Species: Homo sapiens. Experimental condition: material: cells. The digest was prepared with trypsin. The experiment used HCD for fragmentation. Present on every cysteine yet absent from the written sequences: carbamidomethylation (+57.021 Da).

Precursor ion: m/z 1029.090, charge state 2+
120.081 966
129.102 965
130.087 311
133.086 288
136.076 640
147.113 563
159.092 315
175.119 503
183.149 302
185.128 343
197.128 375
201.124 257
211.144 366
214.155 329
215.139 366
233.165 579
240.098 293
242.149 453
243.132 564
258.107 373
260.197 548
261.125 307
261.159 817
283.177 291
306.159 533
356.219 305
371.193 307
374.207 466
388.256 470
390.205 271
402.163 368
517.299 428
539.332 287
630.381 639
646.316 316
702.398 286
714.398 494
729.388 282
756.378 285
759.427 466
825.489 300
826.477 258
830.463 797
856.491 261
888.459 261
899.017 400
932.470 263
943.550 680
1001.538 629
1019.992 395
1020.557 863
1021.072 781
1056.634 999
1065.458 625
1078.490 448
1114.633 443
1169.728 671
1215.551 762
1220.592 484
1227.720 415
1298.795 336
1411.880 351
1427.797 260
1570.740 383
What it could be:
  FLEQQNKILLAELEQLK: near certain
Modifications: none
Molecular formula: C94H157N23O28
Calculated monoisotopic mass: 2056.1568 Da
Intensity explained: 61%
Protein's organism: Homo sapiens
Measured neutral mass: 2056.165 Da
Order not fixed by the main ion series: F1-L2, N6-K7
Assignments: imm. F = 120.081, y1-H2O = 129.102, y1-NH3 = 130.087, y1 = 147.113, internal LA = 185.128, internal QL-CO = 214.155, internal LE-CO = 215.139, a2 = 233.165, internal EQ-H2O = 240.098, internal QL = 242.149, internal LE = 243.132, internal EQ = 258.107, y2 = 260.197, b2 = 261.159, internal LEQ = 371.193, y3 = 388.256, b3 = 390.205, y4 = 517.299, y5 = 630.381, b5 = 646.316, b12 2+ = 714.398, y6 = 759.427, y14-H2O 2+ = 825.489, y7 = 830.463, b7 = 888.459, y15 2+ = 899.017, y8 = 943.550, b8 = 1001.538, parent-NH3 2+ = 1020.557, y9 = 1056.634, b9 = 1114.633, y10 = 1169.728, b10 = 1227.720, y12 = 1411.880, b12 = 1427.797